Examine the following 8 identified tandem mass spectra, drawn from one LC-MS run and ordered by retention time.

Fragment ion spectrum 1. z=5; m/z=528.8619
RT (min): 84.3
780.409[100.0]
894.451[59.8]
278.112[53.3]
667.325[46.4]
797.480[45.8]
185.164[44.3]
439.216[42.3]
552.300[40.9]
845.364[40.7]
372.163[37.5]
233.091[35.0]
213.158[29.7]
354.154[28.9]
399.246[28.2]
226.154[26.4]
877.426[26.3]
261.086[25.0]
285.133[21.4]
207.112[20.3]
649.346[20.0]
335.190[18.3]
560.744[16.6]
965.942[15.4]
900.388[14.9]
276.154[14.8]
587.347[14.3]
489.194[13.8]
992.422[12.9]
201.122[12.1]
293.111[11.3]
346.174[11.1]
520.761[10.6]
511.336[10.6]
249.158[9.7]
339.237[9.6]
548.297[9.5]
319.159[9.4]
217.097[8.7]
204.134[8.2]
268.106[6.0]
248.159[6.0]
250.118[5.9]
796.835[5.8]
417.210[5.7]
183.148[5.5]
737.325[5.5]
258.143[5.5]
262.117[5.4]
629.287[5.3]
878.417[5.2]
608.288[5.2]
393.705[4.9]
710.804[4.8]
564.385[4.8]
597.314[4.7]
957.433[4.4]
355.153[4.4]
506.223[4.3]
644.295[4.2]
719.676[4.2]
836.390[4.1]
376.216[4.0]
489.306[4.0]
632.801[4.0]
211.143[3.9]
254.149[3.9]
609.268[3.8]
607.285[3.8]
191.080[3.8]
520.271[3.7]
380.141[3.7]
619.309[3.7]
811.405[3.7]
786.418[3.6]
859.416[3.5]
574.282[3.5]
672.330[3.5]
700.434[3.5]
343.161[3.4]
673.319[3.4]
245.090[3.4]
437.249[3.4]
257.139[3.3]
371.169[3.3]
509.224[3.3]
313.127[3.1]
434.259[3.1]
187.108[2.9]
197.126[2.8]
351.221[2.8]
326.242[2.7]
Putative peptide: ISFHPKPLKGDWNGAGC[Methylthio]HTNVSTK
ID confidence: 0.99
Explained intensity: 20%; Precursor neutral mass: 2639.273 Da; Stretches of unproven order: I1-S2, F3-K6, P7-K9, G10-D11, W12-N13, G16-C17, T23-K24
Peak annotations:
mz,ion
248.159,y2
335.190,y3
434.259,y4
548.297,y5
649.346,y6
393.705,y7^2+
992.422,y9
355.153,y10^3+
560.744,y11^2+
710.804,y13^2+
796.835,y15^2+
965.942,y18^2+
644.295,y18^3+
201.122,b2
957.433,y18-NH3^2+
780.409,b14-H2O^2+

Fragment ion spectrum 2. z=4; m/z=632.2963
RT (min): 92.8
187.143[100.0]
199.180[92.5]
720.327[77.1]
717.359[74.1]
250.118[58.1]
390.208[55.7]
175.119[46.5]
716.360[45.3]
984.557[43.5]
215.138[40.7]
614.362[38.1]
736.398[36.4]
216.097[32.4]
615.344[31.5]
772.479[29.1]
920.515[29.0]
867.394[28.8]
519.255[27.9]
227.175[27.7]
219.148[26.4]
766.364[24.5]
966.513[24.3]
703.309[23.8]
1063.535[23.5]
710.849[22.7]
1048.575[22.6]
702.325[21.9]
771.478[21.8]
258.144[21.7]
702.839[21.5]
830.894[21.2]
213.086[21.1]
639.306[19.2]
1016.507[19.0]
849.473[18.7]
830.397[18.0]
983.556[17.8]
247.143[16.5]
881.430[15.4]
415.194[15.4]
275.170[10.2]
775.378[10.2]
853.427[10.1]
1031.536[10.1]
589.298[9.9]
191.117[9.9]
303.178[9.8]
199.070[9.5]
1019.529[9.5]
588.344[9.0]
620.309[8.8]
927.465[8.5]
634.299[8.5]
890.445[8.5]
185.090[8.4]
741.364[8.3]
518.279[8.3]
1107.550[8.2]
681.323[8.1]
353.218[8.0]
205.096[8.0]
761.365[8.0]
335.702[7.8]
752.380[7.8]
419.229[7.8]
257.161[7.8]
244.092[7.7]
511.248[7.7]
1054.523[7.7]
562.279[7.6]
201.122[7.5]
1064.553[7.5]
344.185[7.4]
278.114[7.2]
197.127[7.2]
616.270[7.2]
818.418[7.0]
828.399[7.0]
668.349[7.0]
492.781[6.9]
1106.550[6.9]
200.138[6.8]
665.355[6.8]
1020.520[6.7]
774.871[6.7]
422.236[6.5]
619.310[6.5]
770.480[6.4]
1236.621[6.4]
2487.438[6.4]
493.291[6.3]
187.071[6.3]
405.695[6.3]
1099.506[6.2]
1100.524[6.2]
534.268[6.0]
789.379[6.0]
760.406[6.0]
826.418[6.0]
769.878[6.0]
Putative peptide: FGENIKEVHSFDQQFSNESGAR
ID confidence: 0.99
Explained intensity: 24%; Precursor neutral mass: 2525.156 Da; Stretches of unproven order: F1-G2, E3-E7, V8-H9, S10-D12, S16-N17, G20-A21
Peak annotations:
mz,ion
175.119,y1
303.178,y3
390.208,y4
519.255,y5
720.327,y7
867.394,y8
205.096,b2
818.418,b7
1054.523,b9
702.325,b12^2+
766.364,b13^2+
511.248,b13^3+
830.397,b14^2+
616.270,y6-NH3
703.309,y7-NH3
562.279,b10-H2O^2+
216.097,int SGA
830.894,b14^2+ M+1

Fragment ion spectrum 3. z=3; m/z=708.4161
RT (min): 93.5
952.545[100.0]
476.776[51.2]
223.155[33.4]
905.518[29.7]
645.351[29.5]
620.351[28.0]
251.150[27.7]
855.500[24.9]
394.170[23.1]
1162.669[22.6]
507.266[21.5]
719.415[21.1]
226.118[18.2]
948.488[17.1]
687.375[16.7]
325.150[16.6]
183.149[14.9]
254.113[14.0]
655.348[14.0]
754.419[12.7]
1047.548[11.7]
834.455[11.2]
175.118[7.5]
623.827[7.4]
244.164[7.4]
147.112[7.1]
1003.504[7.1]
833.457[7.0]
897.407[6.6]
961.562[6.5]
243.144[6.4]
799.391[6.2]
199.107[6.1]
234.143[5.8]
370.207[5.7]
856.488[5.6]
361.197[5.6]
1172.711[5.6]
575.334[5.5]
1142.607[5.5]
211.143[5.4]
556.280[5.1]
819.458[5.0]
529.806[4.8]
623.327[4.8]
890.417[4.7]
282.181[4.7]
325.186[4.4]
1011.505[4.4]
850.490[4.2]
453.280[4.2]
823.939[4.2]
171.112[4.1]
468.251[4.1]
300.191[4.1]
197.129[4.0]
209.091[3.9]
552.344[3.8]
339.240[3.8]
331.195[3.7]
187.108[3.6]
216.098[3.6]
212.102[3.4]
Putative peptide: HIQQIVNKPLPPLPVAGSSK
ID confidence: 0.99
Explained intensity: 59%; Precursor neutral mass: 2122.226 Da; Stretches of unproven order: H1-I2, P12-L13, P14-S18
Peak annotations:
mz,ion
147.112,y1
234.143,y2
645.351,y7
855.500,y9
952.545,y10
476.776,y10^2+
1162.669,y12
251.150,b2
507.266,b4
620.351,b5
719.415,b6
833.457,b7
961.562,b8
529.806,b9^2+
361.197,b3-H2O
223.155,a2
171.112,int VA
183.149,int PL-CO
197.129,int PV
211.143,int PL
216.098,int AGS
243.144,int NK
325.186,int PVAG
339.240,int KPL
370.207,int IQQ
453.280,int NKPL

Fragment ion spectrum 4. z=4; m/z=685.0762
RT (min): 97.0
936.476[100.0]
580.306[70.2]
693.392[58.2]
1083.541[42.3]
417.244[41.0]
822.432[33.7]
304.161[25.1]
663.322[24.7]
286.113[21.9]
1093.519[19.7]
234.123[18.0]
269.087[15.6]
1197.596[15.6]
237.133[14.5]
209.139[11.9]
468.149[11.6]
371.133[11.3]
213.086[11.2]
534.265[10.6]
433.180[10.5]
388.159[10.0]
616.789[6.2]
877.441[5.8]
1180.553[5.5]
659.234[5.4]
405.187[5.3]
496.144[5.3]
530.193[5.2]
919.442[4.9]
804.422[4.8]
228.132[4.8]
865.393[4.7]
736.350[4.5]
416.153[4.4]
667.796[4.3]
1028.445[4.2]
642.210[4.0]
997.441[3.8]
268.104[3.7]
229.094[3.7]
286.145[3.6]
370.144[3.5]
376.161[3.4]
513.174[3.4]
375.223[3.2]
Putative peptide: HVPLHDLDGTM[Oxidation]PDLSSESGQMVIDK
ID confidence: 0.90
Explained intensity: 11%; Precursor neutral mass: 2736.276 Da; Stretches of unproven order: H1-V2, P3-M11, P12-L14, S16-E17, S18-V22, I23-K25
Peak annotations:
mz,ion
375.223,y3
877.441,y8
1093.519,y10
1180.553,y11
237.133,b2
616.789,b11^2+
534.265,b10-H2O^2+
209.139,a2

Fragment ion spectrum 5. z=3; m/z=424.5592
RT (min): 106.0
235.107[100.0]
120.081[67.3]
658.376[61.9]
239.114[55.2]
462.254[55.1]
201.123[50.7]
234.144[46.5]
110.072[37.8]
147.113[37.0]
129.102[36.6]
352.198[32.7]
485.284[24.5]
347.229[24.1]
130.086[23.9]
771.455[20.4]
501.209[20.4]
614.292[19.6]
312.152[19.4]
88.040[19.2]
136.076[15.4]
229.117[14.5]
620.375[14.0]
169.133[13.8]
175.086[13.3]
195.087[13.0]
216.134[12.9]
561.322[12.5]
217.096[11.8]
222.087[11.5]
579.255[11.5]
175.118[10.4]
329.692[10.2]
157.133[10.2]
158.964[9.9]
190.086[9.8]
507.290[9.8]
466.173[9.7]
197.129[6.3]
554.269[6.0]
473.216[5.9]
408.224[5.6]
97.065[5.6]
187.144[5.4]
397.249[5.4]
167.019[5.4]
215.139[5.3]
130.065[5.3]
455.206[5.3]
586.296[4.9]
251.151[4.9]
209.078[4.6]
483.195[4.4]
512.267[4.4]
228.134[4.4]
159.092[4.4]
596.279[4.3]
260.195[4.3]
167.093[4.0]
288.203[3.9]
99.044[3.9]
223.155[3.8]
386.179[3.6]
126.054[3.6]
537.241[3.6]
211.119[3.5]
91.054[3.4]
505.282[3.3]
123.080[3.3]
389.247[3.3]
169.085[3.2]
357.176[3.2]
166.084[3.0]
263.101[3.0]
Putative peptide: DFTHLPVDLSK
ID confidence: 0.99
Explained intensity: 75%; Precursor neutral mass: 1270.656 Da; Stretches of unproven order: D1-F2, T3-H4
Peak annotations:
mz,ion
147.113,y1
234.144,y2
347.229,y3
462.254,y4
561.322,y5
658.376,y6
329.692,y6^2+
771.455,y7
505.282,y9^2+
263.101,b2
501.209,b4
614.292,b5
129.102,y1-H2O
130.086,y1-NH3
216.134,y2-H2O
483.195,b4-H2O
596.279,b5-H2O
88.040,a1
235.107,a2
473.216,a4
586.296,a5
169.133,int PV-CO
197.129,int PV
201.123,int LS
211.119,int TH-CO
223.155,int HL-CO
229.117,int DL
239.114,int TH
251.151,int HL
312.152,int PVD
352.198,int THL
386.179,int FTH
512.267,int PVDLS
110.072,immonium H
120.081,immonium F

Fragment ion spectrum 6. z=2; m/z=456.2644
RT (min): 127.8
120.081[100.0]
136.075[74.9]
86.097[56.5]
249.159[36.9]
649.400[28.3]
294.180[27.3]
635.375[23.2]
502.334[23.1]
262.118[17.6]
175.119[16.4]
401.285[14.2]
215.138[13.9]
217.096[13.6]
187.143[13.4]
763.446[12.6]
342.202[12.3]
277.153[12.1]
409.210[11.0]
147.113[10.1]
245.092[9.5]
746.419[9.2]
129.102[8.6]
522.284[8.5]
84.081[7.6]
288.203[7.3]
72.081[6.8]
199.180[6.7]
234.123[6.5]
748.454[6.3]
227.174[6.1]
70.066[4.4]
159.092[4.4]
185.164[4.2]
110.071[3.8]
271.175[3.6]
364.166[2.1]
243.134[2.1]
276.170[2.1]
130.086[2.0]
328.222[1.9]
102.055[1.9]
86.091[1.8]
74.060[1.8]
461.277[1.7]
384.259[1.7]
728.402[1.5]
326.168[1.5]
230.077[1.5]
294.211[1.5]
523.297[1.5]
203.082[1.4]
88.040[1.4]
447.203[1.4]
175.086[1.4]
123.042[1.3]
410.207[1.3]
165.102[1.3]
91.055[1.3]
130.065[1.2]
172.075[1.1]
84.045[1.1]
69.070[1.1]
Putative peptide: YLILDFK
ID confidence: 0.99
Explained intensity: 62%; Precursor neutral mass: 910.514 Da; Stretches of unproven order: none
Peak annotations:
mz,ion
147.113,y1
294.180,y2
409.210,y3
522.284,y4
635.375,y5
748.454,y6
277.153,b2
129.102,y1-H2O
130.086,y1-NH3
276.170,y2-H2O
249.159,a2
199.180,int LI-CO
227.174,int LI
342.202,int ILD
84.081,immonium K-NH3
86.097,immonium L/I
88.040,immonium D
120.081,immonium F
136.075,immonium Y

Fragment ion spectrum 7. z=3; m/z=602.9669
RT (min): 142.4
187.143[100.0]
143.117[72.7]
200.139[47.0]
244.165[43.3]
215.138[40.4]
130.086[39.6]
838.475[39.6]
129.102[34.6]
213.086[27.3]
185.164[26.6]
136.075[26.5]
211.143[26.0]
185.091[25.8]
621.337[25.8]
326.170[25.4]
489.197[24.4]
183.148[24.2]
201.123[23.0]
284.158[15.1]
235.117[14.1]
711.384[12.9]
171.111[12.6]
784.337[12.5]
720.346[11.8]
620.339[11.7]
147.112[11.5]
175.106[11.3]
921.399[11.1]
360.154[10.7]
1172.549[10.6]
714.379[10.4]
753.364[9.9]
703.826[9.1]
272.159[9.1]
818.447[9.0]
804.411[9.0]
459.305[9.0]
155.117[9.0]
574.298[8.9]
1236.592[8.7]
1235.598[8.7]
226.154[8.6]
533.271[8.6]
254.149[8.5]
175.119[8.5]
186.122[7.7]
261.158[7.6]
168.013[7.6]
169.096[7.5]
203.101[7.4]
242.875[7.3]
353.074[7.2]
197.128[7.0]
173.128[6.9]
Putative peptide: TTVVGLSDLHWFM[Oxidation]ER
ID confidence: 0.90
Explained intensity: 13%; Precursor neutral mass: 1805.879 Da; Stretches of unproven order: G5-L9, W11-E14
Peak annotations:
mz,ion
175.119,y1
784.337,y5
921.399,y6
703.826,y11^2+
753.364,y12^2+
203.101,b2
720.346,y5-CH4SO
1172.549,y9-CH4SO
185.091,b2-H2O
284.158,b3-H2O
175.106,a2

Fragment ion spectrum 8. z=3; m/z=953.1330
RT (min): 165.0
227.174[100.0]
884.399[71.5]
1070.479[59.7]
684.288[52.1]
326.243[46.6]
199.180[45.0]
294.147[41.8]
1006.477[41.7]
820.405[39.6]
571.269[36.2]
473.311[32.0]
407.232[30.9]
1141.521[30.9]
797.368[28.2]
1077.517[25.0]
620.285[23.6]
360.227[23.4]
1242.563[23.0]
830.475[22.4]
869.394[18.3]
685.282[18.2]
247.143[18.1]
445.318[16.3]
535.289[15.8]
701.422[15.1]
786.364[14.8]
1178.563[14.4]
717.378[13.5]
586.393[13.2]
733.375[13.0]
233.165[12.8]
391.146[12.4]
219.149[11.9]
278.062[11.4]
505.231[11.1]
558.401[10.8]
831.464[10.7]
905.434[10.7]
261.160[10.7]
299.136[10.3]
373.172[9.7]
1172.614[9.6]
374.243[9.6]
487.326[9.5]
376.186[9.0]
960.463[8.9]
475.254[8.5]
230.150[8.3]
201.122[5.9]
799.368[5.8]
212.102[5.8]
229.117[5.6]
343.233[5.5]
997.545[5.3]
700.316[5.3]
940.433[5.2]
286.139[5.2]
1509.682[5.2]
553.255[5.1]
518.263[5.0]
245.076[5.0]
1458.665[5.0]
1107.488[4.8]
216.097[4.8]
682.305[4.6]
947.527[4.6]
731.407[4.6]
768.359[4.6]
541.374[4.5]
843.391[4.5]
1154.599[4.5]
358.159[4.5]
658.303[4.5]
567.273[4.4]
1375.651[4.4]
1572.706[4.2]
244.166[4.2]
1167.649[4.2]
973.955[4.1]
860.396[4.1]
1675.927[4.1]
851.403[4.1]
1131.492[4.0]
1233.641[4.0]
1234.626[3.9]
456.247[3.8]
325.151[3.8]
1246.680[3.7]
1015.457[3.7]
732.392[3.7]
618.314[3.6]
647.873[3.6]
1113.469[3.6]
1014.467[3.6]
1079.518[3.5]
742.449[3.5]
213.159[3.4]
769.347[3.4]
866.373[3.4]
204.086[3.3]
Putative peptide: LLVFLDEPTSGLDSQTAWSIC[Methylthio]QLM[Oxidation]K
ID confidence: 0.99
Explained intensity: 77%; Precursor neutral mass: 2856.377 Da; Stretches of unproven order: P8-G11, L12-Q15, M24-K25
Peak annotations:
mz,ion
294.147,y2
407.232,y3
535.289,y4
684.288,y5
797.368,y6
884.399,y7
1070.479,y8
1141.521,y9
571.269,y9^2+
1242.563,y10
843.391,y14^2+
1014.467,y18^2+
227.174,b2
326.243,b3
473.311,b4
586.393,b5
701.422,b6
1172.614,b11
230.150,y2-CH4SO
343.233,y3-CH4SO
518.263,y4-NH3
620.285,y5-CH4SO
733.375,y6-CH4SO
820.405,y7-CH4SO
1006.477,y8-CH4SO
1077.517,y9-CH4SO
1178.563,y10-CH4SO
1154.599,b11-H2O
199.180,a2
445.318,a4
558.401,a5
201.122,int SI
213.159,int LV
216.097,int SQ
219.149,int VF-CO
229.117,int LD
233.165,int FL-CO
245.076,int DE
247.143,int VF
261.160,int FL
278.062,int C[Methylthio]Q
286.139,int PTS
358.159,int LDE
360.227,int LVF
373.172,int SGLD
376.186,int FLD
391.146,int IC[Methylthio]Q
456.247,int PTSGL
475.254,int VFLD
505.231,int FLDE

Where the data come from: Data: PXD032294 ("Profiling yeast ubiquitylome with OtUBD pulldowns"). Sample origin: Saccharomyces cerevisiae. Sample conditions: material: whole cell lysate, affinity pulldown eluate; medium: YPD; time: mid-exponential phase. Digested with trypsin. Mass spectrometer used: Q Exactive.